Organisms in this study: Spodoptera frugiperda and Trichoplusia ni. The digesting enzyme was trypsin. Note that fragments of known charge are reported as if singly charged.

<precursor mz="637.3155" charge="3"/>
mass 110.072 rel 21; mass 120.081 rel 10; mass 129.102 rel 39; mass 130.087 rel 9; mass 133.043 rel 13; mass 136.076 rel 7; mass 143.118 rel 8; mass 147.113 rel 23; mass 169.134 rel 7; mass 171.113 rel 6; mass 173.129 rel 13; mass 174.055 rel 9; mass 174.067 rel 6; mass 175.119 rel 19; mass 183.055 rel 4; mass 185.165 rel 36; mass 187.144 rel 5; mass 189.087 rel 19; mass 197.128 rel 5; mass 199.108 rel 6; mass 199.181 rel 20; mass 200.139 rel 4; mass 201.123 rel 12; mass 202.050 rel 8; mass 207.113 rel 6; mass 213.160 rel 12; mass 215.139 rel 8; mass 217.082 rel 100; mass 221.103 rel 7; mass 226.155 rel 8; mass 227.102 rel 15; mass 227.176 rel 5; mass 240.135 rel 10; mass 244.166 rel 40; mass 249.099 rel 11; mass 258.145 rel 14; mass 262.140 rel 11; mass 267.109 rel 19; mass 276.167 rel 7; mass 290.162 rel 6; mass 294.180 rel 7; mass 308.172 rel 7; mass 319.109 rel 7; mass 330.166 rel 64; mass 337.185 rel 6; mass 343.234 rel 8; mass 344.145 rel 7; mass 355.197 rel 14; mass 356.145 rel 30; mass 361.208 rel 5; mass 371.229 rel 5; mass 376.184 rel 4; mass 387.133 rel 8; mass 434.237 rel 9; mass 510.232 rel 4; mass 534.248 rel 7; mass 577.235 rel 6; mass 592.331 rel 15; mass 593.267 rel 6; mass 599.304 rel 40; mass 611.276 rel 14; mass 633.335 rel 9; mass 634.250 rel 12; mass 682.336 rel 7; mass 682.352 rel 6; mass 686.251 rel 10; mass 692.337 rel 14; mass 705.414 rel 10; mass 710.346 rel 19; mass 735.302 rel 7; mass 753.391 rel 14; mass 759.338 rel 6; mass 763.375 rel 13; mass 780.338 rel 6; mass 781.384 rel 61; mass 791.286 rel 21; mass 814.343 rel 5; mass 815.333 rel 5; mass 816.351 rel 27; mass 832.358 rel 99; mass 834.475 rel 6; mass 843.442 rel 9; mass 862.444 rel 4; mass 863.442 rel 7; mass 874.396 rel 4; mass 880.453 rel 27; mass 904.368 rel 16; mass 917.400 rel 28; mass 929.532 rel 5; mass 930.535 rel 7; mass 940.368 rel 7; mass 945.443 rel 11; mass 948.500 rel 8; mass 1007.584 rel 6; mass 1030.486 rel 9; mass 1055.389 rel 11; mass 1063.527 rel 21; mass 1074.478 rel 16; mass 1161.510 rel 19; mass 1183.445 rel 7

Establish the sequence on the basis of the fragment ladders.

The neutral mass of the precursor (m/z 637.3155, 3+) is 1908.925 Da.

y ladder, read from the C-terminal end, beginning with water plus a proton (19.018):
y1 147.113: +128.095 = K
y2 244.166: +97.053 = P
y? 599.304: +355.138 = a gap (residues unknown)
y? 759.338: +160.034 = C(+57.02)
y? 816.351: +57.013 = G
y? 917.400: +101.049 = T
y? 1030.486: +113.086 = L/I
Difference between MH+ and the last y ion: 879.45 = a gap (residues unknown)

The b ladder begins at 1.007 (a proton) and is read from the N-terminus:
b2 171.113: +170.106 = maybe A + V, or G + L/I; order not shown
b3 308.172: +137.059 = H
b5 510.232: +202.060 = maybe A + M, or D + S; order not shown
b6 611.276: +101.044 = T
b7 710.346: +99.070 = V
b8 781.384: +71.038 = A
b9 880.453: +99.069 = V

These singly charged ions give only part of the sequence: <170.106>H<202.060>TVAVLTGC[+57.0215]<355.138>PK. L is written for L/I.

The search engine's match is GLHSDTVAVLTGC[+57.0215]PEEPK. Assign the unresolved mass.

170.106 = GL (calculated 170.106)
202.060 = SD (calculated 202.059)
355.138 = PEE (calculated 355.138)
Calculated mass 1908.925 Da; observed 1908.925 Da.

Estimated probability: 0.99
Peak labels: b8 781.384 | y2 244.166 | y5 599.304 | y1-H2O 129.102 | internal PEE 356.145 | y8 917.400 | b9 880.453 | y7 816.351 | y1 147.113 | immonium H 110.072 | b7 710.346 | a8 753.391 | y3-H2O 355.197 | b7-H2O 692.337 | b6 611.276 | immonium C(cam) 133.043 | b8-H2O 763.375 | y1-NH3 130.087 | y9 1030.486 | y2-H2O 226.155 | internal C[+57.0215]PE 387.133 | a2 143.118 | b3 308.172 | internal TGC[+57.0215] 319.109 | y6 759.338 | b2 171.113 | a7 682.352 | b6-H2O 593.267 | b3-H2O 290.162 | internal TVAV 371.229 | b9-H2O 862.444 | b5 510.232